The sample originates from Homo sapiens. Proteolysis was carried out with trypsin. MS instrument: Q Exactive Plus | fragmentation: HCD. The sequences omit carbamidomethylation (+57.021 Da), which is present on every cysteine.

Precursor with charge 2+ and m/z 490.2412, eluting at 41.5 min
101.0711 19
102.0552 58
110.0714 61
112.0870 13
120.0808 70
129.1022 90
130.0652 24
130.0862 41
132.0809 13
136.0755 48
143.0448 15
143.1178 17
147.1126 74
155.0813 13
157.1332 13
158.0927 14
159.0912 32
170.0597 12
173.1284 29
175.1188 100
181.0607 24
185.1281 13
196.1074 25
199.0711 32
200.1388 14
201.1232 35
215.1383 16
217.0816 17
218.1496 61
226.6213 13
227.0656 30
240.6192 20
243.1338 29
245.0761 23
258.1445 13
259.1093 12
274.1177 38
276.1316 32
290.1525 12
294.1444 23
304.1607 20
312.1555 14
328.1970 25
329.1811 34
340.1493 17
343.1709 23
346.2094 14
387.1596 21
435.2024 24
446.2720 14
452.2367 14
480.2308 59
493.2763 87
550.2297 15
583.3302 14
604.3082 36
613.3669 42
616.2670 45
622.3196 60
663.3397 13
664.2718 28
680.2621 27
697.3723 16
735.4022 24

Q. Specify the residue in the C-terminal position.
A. That is lysine (K).

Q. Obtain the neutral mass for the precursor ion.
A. First m/z − 1.00728, then × 2: 978.468 Da.

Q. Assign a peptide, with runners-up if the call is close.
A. EDLEFQAK
Confidence: 0.99

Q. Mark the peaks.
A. 147.1126 (y(1) +K), 218.1496 (y(2) +A), 346.2094 (y(3) +Q), 493.2763 (y(4) +F), 622.3196 (y(5) +E), 735.4022 (y(6) +L), 245.0761 (b(2) +ED), 129.1022 (y(1)-H2O), 130.0862 (y(1)-NH3), 200.1388 (y(2)-H2O), 201.1232 (y(2)-NH3), 328.1970 (y(3)-H2O), 329.1811 (y(3)-NH3), 604.3082 (y(5)-H2O), 227.0656 (b(2)-H2O), 340.1493 (b(3)-H2O), 102.0552 (a(1)), 217.0816 (a(2)), 101.0711 (imm. Q), 120.0808 (imm. F)

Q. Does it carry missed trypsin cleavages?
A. The peptide contains none.

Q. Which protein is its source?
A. DNA repair protein complementing XP-C cells (XPC, Q01831), residues 621 to 628.

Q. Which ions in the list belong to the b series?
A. b2.